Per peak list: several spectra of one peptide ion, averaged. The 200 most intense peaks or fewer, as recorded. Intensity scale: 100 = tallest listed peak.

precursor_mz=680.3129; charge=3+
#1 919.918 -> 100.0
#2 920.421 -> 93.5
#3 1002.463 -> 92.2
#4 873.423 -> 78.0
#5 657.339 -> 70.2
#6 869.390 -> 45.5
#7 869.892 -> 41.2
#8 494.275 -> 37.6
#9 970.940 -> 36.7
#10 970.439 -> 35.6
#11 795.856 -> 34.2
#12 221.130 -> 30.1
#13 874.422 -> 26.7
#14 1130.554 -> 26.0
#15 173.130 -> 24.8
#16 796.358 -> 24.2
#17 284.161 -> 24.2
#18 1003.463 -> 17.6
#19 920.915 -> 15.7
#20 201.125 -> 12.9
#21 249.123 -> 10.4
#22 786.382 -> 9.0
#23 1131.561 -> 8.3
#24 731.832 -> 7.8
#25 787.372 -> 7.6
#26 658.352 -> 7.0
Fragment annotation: [(494.275, "y4"), (657.339, "y5 +Y"), (786.382, "y6 +E"), (873.423, "y7 +S"), (1002.463, "y8 +E"), (1130.554, "y9 +K"), (795.856, "y13^2"), (869.390, "y14^2 +F"), (919.918, "y15^2 +T"), (970.439, "y16^2 +T"), (201.125, "b2 +VT"), (284.161, "b3-H2O"), (173.130, "a2"), (221.130, "TF-CO internal"), (249.123, "TF internal"), (658.352, "y5 isotope"), (796.358, "y13^2 isotope"), (869.892, "y14^2 isotope"), (874.422, "y7 isotope"), (920.421, "y15^2 isotope"), (920.915, "y15^2 2nd isotope"), (970.940, "y16^2 isotope"), (1003.463, "y8 isotope"), (1131.561, "y9 isotope")]
Peptide call: VTTFEDSEKESEYGYVR
Est. probability: 99%
Lower-ranked matches: -
Mods: none | Molecular formula: C89H131N21O34 | Theoretical neutral mass: 2037.9167 Da | Bond coverage: 10 of 16 | Residues the ladder does not order: E5-E8, G14-R17

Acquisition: Source organism: Zea mays. For these spectra the fragmentation method was CID.